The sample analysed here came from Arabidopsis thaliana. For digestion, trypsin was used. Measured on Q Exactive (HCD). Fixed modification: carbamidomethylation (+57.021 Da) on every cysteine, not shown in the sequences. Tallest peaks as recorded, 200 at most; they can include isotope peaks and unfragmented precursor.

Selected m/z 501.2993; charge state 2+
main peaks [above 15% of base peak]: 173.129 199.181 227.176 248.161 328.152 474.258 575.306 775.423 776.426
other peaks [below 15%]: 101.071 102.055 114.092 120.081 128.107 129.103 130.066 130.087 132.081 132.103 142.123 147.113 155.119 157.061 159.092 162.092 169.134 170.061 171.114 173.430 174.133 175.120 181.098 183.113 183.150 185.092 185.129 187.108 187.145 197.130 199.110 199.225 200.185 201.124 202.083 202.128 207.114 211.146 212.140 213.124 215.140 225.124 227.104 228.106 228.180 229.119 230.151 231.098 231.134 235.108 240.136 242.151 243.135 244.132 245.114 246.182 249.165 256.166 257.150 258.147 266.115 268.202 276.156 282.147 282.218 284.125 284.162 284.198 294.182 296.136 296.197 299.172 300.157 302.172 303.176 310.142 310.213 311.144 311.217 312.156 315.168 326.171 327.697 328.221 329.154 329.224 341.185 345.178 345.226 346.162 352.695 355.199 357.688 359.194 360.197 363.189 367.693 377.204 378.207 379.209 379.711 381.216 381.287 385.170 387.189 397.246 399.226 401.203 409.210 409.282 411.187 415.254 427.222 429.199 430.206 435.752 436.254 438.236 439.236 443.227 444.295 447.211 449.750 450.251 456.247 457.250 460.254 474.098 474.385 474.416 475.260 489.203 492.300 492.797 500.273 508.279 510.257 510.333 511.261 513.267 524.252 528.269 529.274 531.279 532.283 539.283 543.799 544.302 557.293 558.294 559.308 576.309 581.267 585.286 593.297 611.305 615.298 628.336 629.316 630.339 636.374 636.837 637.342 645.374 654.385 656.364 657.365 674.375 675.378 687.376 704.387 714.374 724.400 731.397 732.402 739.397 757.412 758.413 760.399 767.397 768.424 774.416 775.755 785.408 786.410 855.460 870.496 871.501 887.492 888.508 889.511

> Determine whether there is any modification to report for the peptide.
Nope.

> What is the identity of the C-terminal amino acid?
K (lysine).

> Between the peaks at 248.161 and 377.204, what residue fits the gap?
Observed 129.043, residue mass 129.043, matched to glutamate (E).

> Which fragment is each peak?
immonium E 102.055; y1-H2O 129.103; y1-NH3 130.087; y1 147.113; int. TP-CO 171.114; int. TV-CO 173.129; int. TV-CO isotope 174.133; int. TP-H2O 181.098; int. TV-H2O 183.113; int. IT-CO 187.145; int. IT-H2O 197.130; int. TP 199.110; a2 199.181; a2 isotope 200.185; int. TV 201.124; int. TV isotope 202.128; int. IT 215.140; int. PE 227.104; b2 227.176; int. PE isotope 228.106; b2 isotope 228.180; y4-NH3++ 229.119; y2-H2O 230.151; int. ET 231.098; y2-NH3 231.134; y2 248.161; y2 isotope 249.165; int. TVT-H2O 284.162; int. TVT 302.172; int. TVT isotope 303.176; int. TPE-H2O 310.142; b3-H2O 310.213; int. TPE-H2O isotope 311.144; b3-H2O isotope 311.217; int. TPE 328.152; b3 328.221; int. TPE isotope 329.154; b3 isotope 329.224; y3-H2O 359.194; y3-H2O isotope 360.197; y3 377.204; y3 isotope 378.207; y7-H2O++ 379.209; y7-H2O++ isotope 379.711; int. TVTP 399.226; b4-H2O 409.282; int. ITVT 415.254; int. VTPE 427.222; int. TPET 429.199; int. TPET isotope 430.206; y8-H2O++ 435.752; y8-H2O++ isotope 436.254; y4-H2O 456.247; y4-H2O isotope 457.250; y4 474.258; y4 isotope 475.260; b5-H2O 510.333; y5-H2O 557.293; y5-H2O isotope 558.294; y5 575.306; y5 isotope 576.309; y6-H2O 656.364; y6-H2O isotope 657.365; y6 674.375; y6 isotope 675.378; y7-H2O 757.412; y7-H2O isotope 758.413; y7 775.423; y7 isotope 776.426; y8-H2O 870.496; y8-H2O isotope 871.501; y8 888.508; y8 isotope 889.511

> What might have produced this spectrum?
LITVTPETK (very high)

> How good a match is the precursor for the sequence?
That is an error of +3.6 ppm, since the calculated m/z is 501.2975.

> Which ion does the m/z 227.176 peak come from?
For m/z 227.176, the assignment is b2: the first 2 residues (LI), charge 1+.